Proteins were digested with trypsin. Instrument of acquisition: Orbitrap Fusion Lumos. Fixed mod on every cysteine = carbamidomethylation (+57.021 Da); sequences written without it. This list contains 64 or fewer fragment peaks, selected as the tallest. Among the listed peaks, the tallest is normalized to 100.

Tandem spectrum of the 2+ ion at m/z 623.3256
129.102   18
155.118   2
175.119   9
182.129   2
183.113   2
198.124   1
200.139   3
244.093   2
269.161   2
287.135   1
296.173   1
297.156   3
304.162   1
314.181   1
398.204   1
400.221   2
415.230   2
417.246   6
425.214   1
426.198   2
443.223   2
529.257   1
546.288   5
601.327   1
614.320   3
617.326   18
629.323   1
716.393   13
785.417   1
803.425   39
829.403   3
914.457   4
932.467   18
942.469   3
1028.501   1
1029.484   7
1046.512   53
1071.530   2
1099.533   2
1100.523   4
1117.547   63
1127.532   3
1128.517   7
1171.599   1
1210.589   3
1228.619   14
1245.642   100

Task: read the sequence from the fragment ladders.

Precursor (2+) at m/z 623.3256: neutral mass 1244.637 Da.

From the C-terminus, the y series, with water plus one proton (19.018) as its origin:
y1 175.119: +156.101 = R
y2 304.162: +129.043 = E
y3 417.246: +113.084 = L/I
y4 546.288: +129.042 = E
y5 617.326: +71.038 = A
y6 716.393: +99.067 = V
y7 803.425: +87.032 = S
y8 932.467: +129.042 = E
y9 1046.512: +114.045 = N
y10 1117.547: +71.035 = A
Gap between the last y ion and the whole peptide (MH+): 128.10 = K

b ladder as read from the N-terminus, with a proton (1.007) as the base:
b2 200.139: +199.132 = a gap, perhaps A + K
b3 314.181: +114.042 = N
b4 443.223: +129.042 = E
b6 629.323: +186.100 = a gap, perhaps S + V
b8 829.403: +200.080 = a gap, perhaps A + E
b10 1071.530: +242.127 = a gap, perhaps E + L/I, or K + N
Delta mass, final b ion to full peptide (MH+ minus water): 156.10 = R

Calculated mass 1244.636 Da; matched peptide KANESVAELER. The steps do not tell L from I, so the letters chosen there are not shown by the ladders.

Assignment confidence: confident, 99%
What each peak is: y1 175.12, b2-H2O 182.13, b2-NH3 183.11, b2 200.14, int(NE) 244.09, y2-NH3 287.14, b3-H2O 296.17, b3-NH3 297.16, y2 304.16, b3 314.18, y3-NH3 400.22, a4 415.23, y3 417.25, b4-H2O 425.21, b4-NH3 426.20, b4 443.22, y4-NH3 529.26, y4 546.29, a6 601.33, p-H2O^2 614.32, y5 617.33, b6 629.32, y6 716.39, y7-H2O 785.42, y7 803.43, b8 829.40, y8-H2O 914.46, y8 932.47, y9-H2O 1028.50, y9-NH3 1029.48, y9 1046.51, b10 1071.53, y10-H2O 1099.53, y10-NH3 1100.52, y10 1117.55, p 1245.64